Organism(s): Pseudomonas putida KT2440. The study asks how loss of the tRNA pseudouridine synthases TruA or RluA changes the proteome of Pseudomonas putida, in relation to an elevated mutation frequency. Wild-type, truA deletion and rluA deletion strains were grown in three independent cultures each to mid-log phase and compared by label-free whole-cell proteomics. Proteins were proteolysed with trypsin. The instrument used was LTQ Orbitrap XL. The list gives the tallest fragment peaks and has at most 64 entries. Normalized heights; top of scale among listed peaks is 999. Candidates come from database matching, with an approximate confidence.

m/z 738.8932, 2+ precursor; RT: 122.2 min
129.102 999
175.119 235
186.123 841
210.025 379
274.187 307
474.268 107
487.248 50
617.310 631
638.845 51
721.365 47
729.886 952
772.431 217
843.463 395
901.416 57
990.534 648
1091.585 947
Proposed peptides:
  EAGKTFANAIAEVR (99%)
Calculated mass: 1475.7732 Da; Precursor mass error: -0.9 ppm; Explained intensity: 69%; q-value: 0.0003; From protein: Bifunctional protein PutA (putA, Q88D80); Location: 729-742; Order taken from the database: E1-A2, G3-K4, N8-I10, A11-E12
Fragment ions:
  175.119 y1
  186.123 int(GK)
  274.187 y2
  474.268 y4
  487.248 b5
  638.845 y12²⁺
  729.886 precursor-H2O²⁺
  772.431 y7
  843.463 y8
  990.534 y9
  1091.585 y10